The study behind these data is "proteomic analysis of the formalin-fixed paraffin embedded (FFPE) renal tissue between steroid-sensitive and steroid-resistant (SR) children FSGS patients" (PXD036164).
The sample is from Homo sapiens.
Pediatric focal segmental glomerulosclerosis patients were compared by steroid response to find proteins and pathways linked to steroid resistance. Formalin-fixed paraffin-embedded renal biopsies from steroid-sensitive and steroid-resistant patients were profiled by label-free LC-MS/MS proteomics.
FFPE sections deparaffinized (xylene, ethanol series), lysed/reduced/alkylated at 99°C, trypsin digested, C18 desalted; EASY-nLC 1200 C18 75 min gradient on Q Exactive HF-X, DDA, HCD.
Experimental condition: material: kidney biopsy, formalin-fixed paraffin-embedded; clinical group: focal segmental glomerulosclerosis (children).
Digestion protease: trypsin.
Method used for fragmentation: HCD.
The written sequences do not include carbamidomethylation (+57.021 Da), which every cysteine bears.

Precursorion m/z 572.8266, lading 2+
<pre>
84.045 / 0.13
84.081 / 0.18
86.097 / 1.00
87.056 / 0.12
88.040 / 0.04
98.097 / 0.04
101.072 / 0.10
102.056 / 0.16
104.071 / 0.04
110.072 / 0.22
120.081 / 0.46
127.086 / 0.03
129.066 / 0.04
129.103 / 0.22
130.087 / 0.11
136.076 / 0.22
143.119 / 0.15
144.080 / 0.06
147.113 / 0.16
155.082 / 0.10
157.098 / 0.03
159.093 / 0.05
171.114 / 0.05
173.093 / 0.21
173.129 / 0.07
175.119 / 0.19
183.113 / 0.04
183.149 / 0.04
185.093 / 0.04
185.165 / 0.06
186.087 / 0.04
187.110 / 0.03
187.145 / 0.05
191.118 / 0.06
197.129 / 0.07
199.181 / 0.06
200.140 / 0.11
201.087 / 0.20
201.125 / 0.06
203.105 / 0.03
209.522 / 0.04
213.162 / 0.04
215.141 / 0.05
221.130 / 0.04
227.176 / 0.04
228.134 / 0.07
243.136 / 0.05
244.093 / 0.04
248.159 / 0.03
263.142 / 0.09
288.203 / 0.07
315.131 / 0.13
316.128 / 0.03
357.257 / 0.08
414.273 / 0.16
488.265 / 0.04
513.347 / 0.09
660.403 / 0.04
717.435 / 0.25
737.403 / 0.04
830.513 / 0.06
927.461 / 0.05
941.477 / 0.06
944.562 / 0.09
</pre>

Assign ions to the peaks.
| m/z | ion |
|---|---|
| 147.11 | y1 |
| 414.27 | y4 |
| 513.35 | y5 |
| 660.40 | y6 |
| 717.44 | y7 |
| 830.51 | y8 |
| 944.56 | y9 |
| 201.09 | b2 |
| 315.13 | b3 |
| 129.10 | y1-H2O |
| 130.09 | y1-NH3 |
| 173.09 | a2 |
| 127.09 | GP-CO internal |
| 143.12 | LG-CO internal |
| 155.08 | GP internal |
| 157.10 | VG internal |
| 171.11 | LG internal |
| 200.14 | NL-CO internal |
| 228.13 | NL internal |
| 244.09 | EN internal |
| 84.05 | imm E-H2O |
| 84.08 | imm K-NH3 |
| 86.10 | imm L/I |
| 87.06 | imm N |
| 102.06 | imm E |
| 120.08 | imm F |

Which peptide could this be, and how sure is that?
1. AENLGFVGPLK (99%)

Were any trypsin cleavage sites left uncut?
No.

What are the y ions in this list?
y1, y4, y5, y6, y7, y8 and y9.

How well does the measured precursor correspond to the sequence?
That is an error of +8.6 ppm, since the calculated m/z is 572.8217.